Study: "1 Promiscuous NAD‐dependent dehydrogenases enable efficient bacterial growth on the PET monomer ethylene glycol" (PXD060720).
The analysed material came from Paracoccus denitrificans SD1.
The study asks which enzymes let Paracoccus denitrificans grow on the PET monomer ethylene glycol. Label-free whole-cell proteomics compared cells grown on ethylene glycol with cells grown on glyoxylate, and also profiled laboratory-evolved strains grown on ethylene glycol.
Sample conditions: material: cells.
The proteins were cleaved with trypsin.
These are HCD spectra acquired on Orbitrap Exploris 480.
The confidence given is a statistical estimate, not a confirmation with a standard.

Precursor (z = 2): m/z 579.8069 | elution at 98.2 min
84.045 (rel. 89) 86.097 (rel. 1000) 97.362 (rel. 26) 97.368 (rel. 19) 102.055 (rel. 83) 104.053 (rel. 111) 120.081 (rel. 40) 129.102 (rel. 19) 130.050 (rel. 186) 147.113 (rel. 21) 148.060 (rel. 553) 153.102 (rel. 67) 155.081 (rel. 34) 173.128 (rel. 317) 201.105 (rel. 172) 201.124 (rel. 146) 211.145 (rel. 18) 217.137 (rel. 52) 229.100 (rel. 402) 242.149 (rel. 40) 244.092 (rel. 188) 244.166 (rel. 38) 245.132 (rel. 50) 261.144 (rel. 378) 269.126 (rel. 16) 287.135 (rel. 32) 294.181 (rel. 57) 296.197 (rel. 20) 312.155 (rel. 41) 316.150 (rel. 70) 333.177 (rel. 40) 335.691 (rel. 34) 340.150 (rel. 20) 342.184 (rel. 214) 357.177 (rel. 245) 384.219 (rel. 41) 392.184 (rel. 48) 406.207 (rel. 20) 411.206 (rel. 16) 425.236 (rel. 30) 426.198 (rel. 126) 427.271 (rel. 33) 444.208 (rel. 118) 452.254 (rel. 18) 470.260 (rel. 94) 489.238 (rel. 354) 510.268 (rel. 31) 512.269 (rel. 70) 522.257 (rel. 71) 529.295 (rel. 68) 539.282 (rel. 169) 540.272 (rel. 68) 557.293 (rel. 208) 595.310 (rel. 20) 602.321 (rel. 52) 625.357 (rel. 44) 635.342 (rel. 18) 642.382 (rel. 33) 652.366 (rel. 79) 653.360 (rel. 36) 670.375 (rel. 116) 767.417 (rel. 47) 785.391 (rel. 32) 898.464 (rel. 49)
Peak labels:
y(1) +E	148.060
y(2) +I	261.144
y(3) +M	392.184
y(4) +P	489.238
y(5) +L	602.321
b(2) +SI	201.124
b(3) +D	316.150
b(4) +Q	444.208
b(5) +L	557.293
b(6) +L	670.375
b(8) +PM	898.464
y(1)-H2O	130.050
b(4)-H2O	426.198
b(5)-H2O	539.282
b(6)-H2O	652.366
a(2)	173.128
a(5)	529.295
a(6)	642.382
int(PM-CO)	201.105
int(LP)	211.145
int(MI-CO)	217.137
int(PM)	229.100
int(QL)	242.149
int(DQ)	244.092
int(MI)	245.132
int(LPM)	342.184
int(IDQ)	357.177
int(IDQL)	470.260
imm E-H2O	84.045
imm L/I	86.097
imm E	102.055
imm M	104.053
Sequences that fit:
1. SIDQLLPMIE	secure
Modified residues: none; Elemental formula: C51H87N11O17S; Share of listed intensity explained: 84%; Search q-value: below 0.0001; Precursor neutral mass: 1157.599 Da; Order not fixed by the main ion series: S1-I2